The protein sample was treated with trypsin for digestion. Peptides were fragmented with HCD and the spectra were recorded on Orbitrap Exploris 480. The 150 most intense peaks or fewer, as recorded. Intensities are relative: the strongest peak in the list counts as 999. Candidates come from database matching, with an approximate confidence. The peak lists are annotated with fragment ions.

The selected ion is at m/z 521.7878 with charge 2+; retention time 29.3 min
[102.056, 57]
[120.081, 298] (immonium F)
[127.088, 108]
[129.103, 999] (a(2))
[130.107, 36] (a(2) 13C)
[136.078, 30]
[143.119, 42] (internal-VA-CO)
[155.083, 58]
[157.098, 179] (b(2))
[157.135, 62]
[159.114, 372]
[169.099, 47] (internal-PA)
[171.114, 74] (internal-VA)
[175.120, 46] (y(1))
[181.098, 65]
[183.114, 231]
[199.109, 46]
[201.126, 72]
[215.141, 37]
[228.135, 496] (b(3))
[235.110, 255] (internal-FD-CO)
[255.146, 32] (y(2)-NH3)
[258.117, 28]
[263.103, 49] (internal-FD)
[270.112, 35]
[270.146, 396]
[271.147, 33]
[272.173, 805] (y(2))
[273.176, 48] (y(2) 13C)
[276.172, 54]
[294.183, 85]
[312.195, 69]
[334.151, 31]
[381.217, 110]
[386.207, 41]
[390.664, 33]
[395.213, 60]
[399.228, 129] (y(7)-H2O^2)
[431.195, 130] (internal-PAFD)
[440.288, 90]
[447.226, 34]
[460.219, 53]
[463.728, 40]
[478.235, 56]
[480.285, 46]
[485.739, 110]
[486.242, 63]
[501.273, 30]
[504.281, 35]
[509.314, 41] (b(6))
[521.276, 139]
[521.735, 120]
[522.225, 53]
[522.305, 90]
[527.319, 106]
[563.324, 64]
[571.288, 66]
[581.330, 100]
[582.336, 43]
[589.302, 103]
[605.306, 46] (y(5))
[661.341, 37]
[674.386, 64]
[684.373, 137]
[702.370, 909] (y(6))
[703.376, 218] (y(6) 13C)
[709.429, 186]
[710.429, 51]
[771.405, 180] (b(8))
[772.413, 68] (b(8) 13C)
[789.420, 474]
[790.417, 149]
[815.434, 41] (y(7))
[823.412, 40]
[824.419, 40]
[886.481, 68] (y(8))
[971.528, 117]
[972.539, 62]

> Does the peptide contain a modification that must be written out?
Negative.

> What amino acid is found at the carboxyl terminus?
Arginine [R].

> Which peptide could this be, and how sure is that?
GVALPAFDPR, probability 90%